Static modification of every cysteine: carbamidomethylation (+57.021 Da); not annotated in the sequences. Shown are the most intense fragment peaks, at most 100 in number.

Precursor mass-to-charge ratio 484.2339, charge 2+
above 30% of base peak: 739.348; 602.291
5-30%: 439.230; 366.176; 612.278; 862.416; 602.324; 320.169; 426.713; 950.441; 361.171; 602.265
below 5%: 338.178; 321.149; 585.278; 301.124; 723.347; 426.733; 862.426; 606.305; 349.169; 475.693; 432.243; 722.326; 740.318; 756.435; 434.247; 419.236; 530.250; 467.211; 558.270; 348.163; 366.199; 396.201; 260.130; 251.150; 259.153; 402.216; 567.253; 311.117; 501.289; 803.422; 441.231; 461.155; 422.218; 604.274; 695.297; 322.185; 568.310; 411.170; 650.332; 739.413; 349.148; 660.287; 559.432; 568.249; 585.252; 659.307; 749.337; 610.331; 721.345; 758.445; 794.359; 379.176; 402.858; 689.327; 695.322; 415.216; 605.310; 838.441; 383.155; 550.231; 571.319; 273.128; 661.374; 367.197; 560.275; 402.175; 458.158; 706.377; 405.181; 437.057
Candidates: {"DLHYTYR": 0.95}
Modifications: none
Calculated mass: 966.4559 Da
Intensity explained: 61%
Bonds covered: 4 of 6
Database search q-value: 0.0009
From protein: UDP-N-acetylenolpyruvoylglucosamine reductase (murB, B8H085)
Position in protein: 166-172
Cleavage: one end was not made by the enzyme
Matched peaks:
y2+ 338.18
y3+ 439.23
y4+ 602.29
y5+ 739.35
b3+ 366.18
y2-H2O+ 320.17
y5-H2O+ 721.35
y5-NH3+ 722.33
y5-H2O++ 361.17
b3-H2O+ 348.16
b5-H2O+ 612.28
internal LH 251.15
internal HYT 402.18

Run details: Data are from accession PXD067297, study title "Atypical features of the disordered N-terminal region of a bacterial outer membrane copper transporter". The material is from Caulobacter vibrioides NA1000. The sample was digested using trypsin. The spectra were recorded on timsTOF Pro.